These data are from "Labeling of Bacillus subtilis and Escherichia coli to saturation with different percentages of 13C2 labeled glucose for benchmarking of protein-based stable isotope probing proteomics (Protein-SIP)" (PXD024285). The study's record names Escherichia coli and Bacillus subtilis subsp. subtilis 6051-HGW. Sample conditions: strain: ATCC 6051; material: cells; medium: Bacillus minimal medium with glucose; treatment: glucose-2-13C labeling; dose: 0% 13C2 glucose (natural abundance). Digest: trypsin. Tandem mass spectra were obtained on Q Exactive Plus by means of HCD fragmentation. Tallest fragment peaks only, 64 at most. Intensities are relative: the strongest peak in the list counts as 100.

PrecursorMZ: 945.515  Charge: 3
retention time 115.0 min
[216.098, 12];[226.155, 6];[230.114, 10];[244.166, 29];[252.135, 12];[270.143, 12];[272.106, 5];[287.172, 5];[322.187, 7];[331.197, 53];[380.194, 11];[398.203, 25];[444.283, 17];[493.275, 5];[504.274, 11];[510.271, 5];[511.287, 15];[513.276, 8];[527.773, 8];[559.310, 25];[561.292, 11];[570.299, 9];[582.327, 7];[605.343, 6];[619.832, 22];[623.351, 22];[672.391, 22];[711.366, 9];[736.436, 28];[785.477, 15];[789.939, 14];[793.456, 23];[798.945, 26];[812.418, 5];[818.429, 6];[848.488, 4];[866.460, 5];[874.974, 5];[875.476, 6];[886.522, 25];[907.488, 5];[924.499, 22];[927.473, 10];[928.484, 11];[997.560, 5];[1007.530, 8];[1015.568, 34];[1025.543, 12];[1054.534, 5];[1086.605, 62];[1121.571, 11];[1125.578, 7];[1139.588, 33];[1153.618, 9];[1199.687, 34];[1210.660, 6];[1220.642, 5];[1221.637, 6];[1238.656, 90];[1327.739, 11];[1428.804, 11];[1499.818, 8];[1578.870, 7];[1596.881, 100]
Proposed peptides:
  IAHSTLLGMTNVPATQLAETLIDISPK (near certain, 99%)
Molecular formula: C125H212N32O40S | Theoretical neutral mass: 2833.5259 Da | Share of listed intensity explained: 91% | Cleavages seen: 22 of 26 | Organism: Bacillus subtilis
Ions assigned: 216.098: internal-TN | 226.155: y2-H2O | 230.114: internal-TQ | 244.166: y2 | 252.135: internal-PAT-H2O | 270.143: internal-PAT | 322.187: b3 | 331.197: y3 | 398.203: internal-PATQ | 444.283: y4 | 504.274: b10-H2O^2+ | 510.271: b5 | 511.287: internal-PATQL | 513.276: b10^2+ | 559.310: y5 | 561.292: b11-H2O^2+ | 570.299: b11^2+ | 582.327: internal-PATQLA | 605.343: b6-H2O | 619.832: b12^2+ | 623.351: b6 | 672.391: y6 | 736.436: b7 | 785.477: y7 | 789.939: y15-H2O^2+ | 793.456: b8 | 798.945: y15^2+ | 818.429: b16^2+ | 848.488: y16^2+ | 866.460: b17-NH3^2+ | 874.974: b17^2+ | 875.476: b17^2+ isotope | 886.522: y8 | 924.499: b9 | 997.560: y9-H2O | 1007.530: b10-H2O | 1015.568: y9 | 1025.543: b10 | 1086.605: y10 | 1121.571: b11-H2O | 1139.588: b11 | 1199.687: y11 | 1210.660: a12 | 1220.642: b12-H2O | 1221.637: b12-NH3 | 1238.656: b12 | 1327.739: y12 | 1428.804: y13 | 1499.818: y14 | 1578.870: y15-H2O | 1596.881: y15